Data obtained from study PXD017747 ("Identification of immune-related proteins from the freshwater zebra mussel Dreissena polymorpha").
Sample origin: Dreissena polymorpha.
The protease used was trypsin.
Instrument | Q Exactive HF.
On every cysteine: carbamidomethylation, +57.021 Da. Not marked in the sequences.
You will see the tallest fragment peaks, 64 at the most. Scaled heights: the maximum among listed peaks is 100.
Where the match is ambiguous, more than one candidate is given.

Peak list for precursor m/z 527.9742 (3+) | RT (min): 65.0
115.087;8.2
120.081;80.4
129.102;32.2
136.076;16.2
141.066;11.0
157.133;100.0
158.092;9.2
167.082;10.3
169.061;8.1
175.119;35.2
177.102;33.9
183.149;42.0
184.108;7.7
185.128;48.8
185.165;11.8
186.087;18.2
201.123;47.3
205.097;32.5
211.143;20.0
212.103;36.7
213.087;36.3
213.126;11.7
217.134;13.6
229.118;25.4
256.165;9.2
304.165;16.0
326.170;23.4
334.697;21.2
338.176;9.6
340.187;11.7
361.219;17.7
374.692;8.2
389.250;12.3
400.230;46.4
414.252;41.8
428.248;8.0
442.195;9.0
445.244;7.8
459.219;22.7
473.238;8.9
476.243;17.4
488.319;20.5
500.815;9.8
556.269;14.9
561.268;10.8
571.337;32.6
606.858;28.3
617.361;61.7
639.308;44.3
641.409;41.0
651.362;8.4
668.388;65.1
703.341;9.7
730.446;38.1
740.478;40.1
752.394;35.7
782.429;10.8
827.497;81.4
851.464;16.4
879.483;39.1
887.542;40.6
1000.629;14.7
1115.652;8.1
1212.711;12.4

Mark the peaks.
175.119 is y1; 400.230 is y3; 641.409 is y5; 740.478 is y6; 887.542 is y7; 1000.629 is y8; 500.815 is y8(2+); 1115.652 is y9; 1212.711 is y10; 606.858 is y10(2+); 185.128 is b2; 256.165 is b3; 158.092 is y1-NH3; 157.133 is a2; 326.170 is internal PDL; 473.238 is internal PDLF; 488.319 is internal FVLK; 120.081 is immonium F

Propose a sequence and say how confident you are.
1. ALANPDLFVLKPQR (almost certain, 99%)

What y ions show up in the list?
y1, y3, y5, y6, y7, y8, y9 and y10.

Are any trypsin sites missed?
Missed sites: 0.

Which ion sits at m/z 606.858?
The identity of the m/z 606.858 peak is y10(2+): the last 10 residues (PDLFVLKPQR), charge 2+.